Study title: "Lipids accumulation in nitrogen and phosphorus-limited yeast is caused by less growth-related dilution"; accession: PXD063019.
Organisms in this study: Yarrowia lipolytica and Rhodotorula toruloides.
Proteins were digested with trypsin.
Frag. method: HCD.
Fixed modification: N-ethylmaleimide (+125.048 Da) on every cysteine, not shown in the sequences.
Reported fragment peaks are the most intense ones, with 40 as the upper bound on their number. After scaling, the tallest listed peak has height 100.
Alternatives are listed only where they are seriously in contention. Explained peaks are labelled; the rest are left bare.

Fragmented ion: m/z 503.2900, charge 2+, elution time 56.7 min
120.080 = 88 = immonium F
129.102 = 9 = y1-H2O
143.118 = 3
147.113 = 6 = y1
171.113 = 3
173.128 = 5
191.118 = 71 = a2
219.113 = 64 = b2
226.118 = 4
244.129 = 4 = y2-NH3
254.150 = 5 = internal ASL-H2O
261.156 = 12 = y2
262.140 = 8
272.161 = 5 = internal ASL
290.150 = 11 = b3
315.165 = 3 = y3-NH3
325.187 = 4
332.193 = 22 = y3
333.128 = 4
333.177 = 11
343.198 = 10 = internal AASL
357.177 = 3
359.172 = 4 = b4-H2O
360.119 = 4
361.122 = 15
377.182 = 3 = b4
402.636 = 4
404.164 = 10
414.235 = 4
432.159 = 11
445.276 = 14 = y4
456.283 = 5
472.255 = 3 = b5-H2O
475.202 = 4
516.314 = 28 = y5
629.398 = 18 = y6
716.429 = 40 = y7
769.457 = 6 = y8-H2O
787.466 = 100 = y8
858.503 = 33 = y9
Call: FAASLAIANK
Certainty: 0.99
Other possibilities: none found
Modified residues: none; Chemical formula: C46H76N12O13; Mass error: -0.0 ppm; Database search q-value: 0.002; Observed mass: 1004.565 Da; Specificity: one end was not made by the enzyme